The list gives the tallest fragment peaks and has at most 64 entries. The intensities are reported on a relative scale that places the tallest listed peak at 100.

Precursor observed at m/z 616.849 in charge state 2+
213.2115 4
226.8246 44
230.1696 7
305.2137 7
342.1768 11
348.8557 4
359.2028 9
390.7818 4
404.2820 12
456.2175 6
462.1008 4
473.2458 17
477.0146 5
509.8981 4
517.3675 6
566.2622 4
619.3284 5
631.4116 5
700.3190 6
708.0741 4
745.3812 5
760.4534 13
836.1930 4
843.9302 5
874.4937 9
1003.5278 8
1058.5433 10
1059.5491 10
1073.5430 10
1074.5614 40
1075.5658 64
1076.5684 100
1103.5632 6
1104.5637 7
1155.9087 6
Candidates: {"(+304.21)-VLNENPSR": "99%"}
Monoisotopic mass: 1231.6845 Da; Bond coverage: 5 of 7; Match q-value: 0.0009; Precursor neutral mass: 1231.683 Da; Residues the ladder does not order: P6-R8
Interpreted peaks: intact tag = 305.2137; y3-NH3 = 342.1768; y3 = 359.2028; b1 = 404.2820; y4-NH3 = 456.2175; y4 = 473.2458; b2 = 517.3675; b3 = 631.4116; b4 = 760.4534; b5 = 874.4937

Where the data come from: The sample was obtained from Bdellovibrio bacteriovorus HD100. The sample: strain: HD100 and K-12 MG1655; material: cell pellet; genotype: wild type; medium: Ca/HEPES buffer. The enzyme used for digestion was trypsin. The instrument used was Orbitrap Fusion Lumos.